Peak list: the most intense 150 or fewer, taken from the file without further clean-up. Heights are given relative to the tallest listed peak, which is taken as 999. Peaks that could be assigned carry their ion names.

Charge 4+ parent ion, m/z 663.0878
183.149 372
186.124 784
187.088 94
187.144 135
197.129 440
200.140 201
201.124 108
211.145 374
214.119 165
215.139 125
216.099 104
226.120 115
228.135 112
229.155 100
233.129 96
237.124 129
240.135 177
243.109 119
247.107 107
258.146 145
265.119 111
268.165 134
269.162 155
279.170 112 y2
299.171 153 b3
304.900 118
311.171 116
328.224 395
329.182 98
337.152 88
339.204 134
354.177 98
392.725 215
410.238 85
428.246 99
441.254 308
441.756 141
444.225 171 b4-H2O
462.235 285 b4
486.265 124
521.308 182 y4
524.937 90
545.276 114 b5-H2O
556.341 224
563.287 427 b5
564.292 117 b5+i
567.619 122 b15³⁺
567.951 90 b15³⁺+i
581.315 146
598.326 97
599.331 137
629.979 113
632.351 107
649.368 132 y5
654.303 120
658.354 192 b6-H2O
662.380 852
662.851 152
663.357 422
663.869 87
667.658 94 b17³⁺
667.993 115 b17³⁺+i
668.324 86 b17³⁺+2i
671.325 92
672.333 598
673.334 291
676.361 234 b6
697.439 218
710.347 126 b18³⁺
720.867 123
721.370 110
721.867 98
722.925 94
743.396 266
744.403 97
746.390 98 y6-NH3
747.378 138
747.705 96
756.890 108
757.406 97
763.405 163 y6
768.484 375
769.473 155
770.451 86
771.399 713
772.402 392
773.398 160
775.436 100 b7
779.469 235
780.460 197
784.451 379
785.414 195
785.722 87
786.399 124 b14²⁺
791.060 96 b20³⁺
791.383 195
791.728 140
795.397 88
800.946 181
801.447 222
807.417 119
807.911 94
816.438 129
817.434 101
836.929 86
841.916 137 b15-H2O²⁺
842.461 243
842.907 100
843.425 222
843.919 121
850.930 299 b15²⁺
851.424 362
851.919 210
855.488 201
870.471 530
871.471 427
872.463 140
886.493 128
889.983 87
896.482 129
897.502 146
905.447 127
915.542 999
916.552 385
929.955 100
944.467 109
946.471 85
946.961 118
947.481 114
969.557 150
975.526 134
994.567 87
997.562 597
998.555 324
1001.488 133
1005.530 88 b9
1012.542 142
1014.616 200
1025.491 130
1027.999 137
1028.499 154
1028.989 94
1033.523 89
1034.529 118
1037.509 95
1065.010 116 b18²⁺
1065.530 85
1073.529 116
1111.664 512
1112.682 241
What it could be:
#1 [Acetyl]-AGKYTIVMVRHGESEWNQKNLF [secure, 99%]
Modified residues: acetylation on the N-terminus
Formula: C119H181N33O34S
Monoisotopic mass: 2648.3169 Da
Backbone bonds with an ion: 12 of 21
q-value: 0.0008
Protein match: Phosphoglycerate mutase (HERILL_LOCUS8059, A0A7R8YUW9)
Residues: 2-23

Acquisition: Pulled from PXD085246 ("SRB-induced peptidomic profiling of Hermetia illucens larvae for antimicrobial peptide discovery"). The sample derives from Hermetia illucens. Whole larvae collected 24 h after injection were ground in liquid nitrogen and lysed in 8 M urea with protease inhibitor, sonicated and centrifuged; peptides were collected by ultrafiltration and analysed by EASY-nLC 1200 nanoLC-MS/MS on a Q Exactive HF-X. Sample details: material: whole larvae; time: fifth-instar larvae, 24 h after challenge; treatment: untreated control; extract: 8 M urea lysate, ultrafiltration filtrate (peptides). A protease was not used on the sample before the peptides were measured. Acquisition: HCD on Q Exactive HF-X.